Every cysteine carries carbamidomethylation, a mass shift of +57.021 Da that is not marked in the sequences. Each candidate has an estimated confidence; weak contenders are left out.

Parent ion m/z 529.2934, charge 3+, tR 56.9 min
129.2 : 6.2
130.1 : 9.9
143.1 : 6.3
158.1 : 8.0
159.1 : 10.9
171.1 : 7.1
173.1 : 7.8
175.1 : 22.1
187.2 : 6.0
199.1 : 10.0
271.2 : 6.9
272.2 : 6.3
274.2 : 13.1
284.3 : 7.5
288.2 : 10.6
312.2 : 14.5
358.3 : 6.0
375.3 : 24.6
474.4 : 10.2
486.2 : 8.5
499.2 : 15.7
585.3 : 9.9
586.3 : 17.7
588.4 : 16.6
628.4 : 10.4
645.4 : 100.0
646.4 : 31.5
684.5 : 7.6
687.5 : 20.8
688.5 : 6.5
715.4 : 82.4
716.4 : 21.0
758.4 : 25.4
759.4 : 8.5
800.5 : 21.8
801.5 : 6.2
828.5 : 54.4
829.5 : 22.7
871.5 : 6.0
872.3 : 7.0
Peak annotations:
158.1 → y1-NH3
175.1 → y1
288.2 → y2
375.3 → y3
474.4 → y4
499.2 → b4
586.3 → b5
588.4 → y5
628.4 → y6-NH3
645.4 → y6
646.4 → y6 isotope
715.4 → b6
716.4 → b6 isotope
758.4 → y7
759.4 → y7 isotope
828.5 → b7
829.5 → b7 isotope
871.5 → y8
First choice: NRLDSELIGNVSIR
ID confidence: very strong
Other possibilities: none close
PTMs: none
Molecular formula: C66H116N22O23
Calculated mass: 1584.8584 Da
Mass error: +0.0 ppm
Matched intensity: 70%
Cleavages seen: 10 of 13

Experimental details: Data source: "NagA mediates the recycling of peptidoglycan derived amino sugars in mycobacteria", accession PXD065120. In terms of species, the sample is from Mycolicibacterium smegmatis. Conditions of this sample: material: whole cells; medium: Middlebrook 7H9; time: mid-exponential phase (OD600 0.8); genotype: wild type. Cleaved with trypsin. Measured on Orbitrap Fusion. Expect fragment mass errors of up to 0.5 m/z.